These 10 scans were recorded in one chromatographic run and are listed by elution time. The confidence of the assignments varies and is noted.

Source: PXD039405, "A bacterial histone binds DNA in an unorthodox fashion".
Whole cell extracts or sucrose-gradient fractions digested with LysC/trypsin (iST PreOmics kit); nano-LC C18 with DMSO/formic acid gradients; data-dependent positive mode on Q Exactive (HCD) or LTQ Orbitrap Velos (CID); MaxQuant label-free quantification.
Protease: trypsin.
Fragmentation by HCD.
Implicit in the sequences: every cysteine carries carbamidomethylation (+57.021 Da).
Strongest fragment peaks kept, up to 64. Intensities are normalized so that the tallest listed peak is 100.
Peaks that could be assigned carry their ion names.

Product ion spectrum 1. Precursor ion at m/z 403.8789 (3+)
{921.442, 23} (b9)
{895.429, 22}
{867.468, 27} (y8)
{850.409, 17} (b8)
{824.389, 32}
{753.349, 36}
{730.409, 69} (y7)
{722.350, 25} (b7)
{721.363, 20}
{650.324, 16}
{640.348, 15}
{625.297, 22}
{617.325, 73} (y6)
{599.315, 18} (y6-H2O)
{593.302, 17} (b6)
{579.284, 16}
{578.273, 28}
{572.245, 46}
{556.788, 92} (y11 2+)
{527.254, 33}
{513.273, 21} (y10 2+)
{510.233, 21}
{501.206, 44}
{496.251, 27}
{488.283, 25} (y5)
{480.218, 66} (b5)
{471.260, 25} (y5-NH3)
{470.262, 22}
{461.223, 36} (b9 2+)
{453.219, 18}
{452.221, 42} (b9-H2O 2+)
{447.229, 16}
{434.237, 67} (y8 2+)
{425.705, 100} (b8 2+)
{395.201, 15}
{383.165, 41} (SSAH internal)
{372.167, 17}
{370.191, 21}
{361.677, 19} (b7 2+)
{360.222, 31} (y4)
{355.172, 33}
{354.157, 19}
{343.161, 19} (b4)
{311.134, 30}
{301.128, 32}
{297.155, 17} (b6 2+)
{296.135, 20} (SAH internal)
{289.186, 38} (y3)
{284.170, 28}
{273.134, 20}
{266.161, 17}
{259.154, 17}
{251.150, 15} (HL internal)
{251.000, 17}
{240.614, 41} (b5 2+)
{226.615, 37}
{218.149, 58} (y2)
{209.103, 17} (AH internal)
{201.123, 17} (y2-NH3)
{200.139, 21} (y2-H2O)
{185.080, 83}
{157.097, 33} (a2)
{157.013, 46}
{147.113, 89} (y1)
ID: PSSAHLEQAAAK - firm, 99%
Elemental formula: C51H84N16O18 | Mass error: -0.1 ppm

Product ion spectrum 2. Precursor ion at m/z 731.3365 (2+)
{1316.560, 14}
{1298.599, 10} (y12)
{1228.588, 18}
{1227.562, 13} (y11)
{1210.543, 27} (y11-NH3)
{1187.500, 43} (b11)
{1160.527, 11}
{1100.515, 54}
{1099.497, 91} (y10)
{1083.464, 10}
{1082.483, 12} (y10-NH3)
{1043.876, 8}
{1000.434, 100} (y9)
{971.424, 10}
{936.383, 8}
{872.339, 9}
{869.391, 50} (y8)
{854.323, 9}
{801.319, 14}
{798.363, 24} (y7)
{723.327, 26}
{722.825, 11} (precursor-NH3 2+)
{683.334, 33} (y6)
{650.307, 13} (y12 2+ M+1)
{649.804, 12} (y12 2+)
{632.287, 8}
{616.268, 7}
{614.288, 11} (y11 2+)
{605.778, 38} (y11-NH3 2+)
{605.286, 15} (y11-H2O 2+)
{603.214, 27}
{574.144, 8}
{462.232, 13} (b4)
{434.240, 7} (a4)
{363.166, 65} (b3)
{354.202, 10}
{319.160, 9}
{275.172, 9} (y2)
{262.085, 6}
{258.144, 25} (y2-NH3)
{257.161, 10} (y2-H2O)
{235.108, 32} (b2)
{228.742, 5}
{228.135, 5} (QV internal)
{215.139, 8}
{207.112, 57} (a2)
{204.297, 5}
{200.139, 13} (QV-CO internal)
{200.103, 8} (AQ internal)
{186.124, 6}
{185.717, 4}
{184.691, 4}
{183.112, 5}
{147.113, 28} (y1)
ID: YAQVMADVTGEQK with a sodium ion in place of a proton (+21.982 Da); the site is not settled - good, 90%

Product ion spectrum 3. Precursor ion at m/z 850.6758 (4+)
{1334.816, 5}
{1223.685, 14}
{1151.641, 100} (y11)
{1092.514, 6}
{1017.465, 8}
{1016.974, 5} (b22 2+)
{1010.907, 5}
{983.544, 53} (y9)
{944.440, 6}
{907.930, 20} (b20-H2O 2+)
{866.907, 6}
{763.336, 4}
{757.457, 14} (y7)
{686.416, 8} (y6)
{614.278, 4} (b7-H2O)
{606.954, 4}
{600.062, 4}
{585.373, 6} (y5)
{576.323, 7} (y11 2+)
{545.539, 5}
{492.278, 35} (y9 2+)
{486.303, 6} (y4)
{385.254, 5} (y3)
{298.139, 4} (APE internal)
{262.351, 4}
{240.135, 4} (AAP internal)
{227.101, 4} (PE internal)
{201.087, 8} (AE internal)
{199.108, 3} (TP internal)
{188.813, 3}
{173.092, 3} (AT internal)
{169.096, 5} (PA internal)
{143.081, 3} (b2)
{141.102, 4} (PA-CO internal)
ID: AAGTTTESETKPAGAATEGTAEAAAPAPEATVTPIR selected as M+3 - good, 90%
Elemental formula: C142H234N40O56

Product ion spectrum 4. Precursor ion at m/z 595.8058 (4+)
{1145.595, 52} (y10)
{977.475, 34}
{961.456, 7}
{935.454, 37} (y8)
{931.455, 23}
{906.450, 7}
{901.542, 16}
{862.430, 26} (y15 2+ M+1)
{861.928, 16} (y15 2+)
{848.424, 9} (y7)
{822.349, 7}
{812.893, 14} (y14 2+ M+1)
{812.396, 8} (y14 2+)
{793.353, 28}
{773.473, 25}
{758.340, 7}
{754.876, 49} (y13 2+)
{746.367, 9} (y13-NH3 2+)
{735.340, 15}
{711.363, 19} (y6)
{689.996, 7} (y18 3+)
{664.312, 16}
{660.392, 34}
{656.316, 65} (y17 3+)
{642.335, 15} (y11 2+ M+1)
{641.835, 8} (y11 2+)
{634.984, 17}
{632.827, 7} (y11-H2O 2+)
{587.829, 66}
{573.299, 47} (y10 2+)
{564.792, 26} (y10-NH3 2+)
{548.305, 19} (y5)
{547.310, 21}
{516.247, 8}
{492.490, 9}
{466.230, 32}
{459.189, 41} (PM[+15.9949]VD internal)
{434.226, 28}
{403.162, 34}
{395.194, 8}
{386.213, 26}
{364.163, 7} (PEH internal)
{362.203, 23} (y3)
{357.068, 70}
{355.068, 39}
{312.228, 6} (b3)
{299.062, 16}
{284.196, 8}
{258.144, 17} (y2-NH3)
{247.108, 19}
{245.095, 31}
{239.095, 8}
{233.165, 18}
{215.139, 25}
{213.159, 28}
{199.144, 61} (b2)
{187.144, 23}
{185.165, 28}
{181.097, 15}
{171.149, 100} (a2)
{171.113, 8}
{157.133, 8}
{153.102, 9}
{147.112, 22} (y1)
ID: VVITPM[+15.9949]VDPEHPLSHYSVSQK selected as M+1 - firm, 99%
Elemental formula: C106H167N27O33S

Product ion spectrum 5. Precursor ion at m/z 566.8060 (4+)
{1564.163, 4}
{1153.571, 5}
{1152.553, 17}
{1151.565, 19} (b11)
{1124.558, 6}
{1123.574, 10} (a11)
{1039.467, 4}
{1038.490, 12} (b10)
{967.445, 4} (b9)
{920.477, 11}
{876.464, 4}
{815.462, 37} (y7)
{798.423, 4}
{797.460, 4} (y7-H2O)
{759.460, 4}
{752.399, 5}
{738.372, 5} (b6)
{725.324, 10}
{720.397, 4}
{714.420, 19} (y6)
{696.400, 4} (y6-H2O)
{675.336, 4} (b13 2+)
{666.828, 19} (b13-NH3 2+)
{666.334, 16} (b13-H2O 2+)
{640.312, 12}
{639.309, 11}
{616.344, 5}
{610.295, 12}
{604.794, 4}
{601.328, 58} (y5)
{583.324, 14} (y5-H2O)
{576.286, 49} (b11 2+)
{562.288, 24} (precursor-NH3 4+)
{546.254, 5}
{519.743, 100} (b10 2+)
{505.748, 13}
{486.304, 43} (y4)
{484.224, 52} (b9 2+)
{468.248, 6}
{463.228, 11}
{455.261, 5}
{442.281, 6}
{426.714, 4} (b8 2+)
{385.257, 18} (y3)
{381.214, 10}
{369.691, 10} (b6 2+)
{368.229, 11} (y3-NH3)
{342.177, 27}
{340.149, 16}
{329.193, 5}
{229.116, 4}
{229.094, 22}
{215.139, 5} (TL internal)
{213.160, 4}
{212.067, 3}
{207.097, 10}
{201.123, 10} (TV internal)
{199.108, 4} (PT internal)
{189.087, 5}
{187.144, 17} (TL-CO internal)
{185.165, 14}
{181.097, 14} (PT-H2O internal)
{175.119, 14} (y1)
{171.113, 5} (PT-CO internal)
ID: VRDVMHGGDALPTVTLDTPIR selected as M+1 - good, 90%
Elemental formula: C97H163N29O31S

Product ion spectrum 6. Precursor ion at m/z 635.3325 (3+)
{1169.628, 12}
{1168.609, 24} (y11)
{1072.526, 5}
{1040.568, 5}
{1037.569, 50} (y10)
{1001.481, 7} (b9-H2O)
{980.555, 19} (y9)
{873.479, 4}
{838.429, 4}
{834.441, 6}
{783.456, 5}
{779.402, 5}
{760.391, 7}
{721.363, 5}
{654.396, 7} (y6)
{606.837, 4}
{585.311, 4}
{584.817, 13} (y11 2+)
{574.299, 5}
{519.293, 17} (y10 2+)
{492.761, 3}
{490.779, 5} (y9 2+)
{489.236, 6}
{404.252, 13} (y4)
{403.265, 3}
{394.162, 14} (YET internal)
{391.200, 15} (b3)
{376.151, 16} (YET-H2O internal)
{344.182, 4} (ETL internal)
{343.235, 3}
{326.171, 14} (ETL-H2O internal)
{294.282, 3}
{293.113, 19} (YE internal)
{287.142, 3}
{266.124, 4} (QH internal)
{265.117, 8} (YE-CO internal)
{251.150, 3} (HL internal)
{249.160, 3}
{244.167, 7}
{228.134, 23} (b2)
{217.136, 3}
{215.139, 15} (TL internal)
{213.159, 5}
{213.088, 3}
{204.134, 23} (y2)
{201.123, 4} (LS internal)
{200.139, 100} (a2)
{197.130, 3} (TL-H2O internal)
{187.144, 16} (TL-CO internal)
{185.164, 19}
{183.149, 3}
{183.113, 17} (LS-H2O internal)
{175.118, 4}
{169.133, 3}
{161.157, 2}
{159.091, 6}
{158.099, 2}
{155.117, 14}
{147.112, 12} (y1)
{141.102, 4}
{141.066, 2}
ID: NLYETLMGPTQHLSIGK selected as M+2 - firm, 99%
Elemental formula: C84H136N22O26S

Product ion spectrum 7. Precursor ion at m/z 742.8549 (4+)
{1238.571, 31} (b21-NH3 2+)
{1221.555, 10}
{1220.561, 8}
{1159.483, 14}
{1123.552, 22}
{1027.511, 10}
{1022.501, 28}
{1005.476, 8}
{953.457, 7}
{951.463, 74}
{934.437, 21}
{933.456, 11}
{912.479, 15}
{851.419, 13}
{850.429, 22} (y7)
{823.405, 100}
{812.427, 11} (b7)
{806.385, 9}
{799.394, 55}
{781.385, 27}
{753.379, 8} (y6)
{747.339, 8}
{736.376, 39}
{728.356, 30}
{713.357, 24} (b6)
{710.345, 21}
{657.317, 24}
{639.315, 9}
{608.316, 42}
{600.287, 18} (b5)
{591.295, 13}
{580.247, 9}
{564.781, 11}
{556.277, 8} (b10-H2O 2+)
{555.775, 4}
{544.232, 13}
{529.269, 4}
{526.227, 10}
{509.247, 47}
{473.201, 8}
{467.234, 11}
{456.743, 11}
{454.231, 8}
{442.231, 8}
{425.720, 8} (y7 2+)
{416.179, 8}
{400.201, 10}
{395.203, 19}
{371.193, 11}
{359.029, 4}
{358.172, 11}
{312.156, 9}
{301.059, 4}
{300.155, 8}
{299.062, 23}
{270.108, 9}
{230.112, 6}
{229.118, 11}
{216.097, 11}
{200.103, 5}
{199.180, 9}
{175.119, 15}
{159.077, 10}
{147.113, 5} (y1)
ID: HSEFVLVPYGSHCTQLDFPDYTNLK selected as M+1 - tentative, 45%

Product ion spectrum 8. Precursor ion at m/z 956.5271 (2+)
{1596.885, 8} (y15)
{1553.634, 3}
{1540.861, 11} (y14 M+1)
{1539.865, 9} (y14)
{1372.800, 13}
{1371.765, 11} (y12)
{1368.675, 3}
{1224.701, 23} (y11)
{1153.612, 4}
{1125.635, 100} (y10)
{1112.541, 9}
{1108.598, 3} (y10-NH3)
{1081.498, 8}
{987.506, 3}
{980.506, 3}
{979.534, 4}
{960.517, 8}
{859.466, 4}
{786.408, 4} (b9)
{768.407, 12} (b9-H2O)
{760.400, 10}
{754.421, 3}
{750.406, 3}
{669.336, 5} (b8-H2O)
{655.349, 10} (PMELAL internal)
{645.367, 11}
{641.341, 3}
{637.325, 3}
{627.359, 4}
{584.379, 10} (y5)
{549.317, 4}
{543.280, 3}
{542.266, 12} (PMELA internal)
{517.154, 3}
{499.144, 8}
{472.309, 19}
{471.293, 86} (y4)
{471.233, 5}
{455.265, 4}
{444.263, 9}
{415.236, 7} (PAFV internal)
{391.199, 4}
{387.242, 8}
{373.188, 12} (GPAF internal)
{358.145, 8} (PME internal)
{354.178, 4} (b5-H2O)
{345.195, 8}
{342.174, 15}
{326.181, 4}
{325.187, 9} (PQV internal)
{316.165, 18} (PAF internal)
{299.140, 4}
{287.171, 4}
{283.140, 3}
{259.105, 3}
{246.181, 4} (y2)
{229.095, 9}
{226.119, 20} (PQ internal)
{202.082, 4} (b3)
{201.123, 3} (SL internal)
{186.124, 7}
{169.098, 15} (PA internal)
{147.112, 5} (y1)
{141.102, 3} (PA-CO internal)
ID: GGSLGPAFVPMELALPQVK selected as M+1 - firm, 99%
Elemental formula: C88H143N21O24S

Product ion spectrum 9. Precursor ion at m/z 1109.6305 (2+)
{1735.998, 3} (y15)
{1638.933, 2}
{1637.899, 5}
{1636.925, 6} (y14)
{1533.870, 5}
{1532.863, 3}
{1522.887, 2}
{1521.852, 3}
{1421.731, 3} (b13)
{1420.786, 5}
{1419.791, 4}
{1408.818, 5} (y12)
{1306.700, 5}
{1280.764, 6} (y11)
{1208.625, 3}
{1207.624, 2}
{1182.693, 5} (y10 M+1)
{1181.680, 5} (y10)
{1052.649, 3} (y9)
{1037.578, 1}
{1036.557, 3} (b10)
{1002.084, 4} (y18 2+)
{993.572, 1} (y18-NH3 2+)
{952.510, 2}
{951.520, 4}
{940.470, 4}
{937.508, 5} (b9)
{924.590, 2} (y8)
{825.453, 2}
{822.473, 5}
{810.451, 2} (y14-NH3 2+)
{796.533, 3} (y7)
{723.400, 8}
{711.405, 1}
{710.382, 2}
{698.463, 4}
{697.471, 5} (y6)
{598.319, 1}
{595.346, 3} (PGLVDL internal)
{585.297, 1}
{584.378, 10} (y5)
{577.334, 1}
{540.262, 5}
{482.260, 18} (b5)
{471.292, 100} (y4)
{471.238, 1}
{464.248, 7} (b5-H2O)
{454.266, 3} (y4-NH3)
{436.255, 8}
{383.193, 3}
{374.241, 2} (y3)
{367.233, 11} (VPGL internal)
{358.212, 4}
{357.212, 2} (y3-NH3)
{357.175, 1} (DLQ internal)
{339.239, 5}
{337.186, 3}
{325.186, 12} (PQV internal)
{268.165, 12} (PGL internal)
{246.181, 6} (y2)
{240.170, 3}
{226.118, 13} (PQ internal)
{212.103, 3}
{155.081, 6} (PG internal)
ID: DVPGLVDLQVEQQVLIPQVK selected as M+1 - firm, 99%
Elemental formula: C100H169N25O31

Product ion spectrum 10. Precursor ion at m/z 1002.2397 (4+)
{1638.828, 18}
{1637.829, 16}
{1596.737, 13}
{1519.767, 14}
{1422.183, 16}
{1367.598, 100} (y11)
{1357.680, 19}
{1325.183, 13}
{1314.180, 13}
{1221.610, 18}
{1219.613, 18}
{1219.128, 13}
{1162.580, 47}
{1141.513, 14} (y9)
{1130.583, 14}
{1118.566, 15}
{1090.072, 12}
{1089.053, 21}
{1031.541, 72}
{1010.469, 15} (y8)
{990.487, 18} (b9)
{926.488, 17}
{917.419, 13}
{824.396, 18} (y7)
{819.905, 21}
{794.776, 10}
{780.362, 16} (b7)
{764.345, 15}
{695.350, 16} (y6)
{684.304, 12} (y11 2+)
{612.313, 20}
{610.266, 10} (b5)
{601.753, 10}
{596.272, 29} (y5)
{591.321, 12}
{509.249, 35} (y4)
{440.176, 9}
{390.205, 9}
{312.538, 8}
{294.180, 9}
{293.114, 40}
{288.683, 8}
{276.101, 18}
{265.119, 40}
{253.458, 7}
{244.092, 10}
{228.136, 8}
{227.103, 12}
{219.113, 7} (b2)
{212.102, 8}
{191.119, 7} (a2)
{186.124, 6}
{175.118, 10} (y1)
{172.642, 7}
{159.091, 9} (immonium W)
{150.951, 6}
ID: AFNNYGLPIPTATGGATQSGYLTLNLPEMWEVSGYNR selected as M+3 - fair, 75%; AFNNYGLPIPTATGGATQSGYLTLN[+0.9840]LPEMWEVSGYNR selected as M+2 - speculative, 10%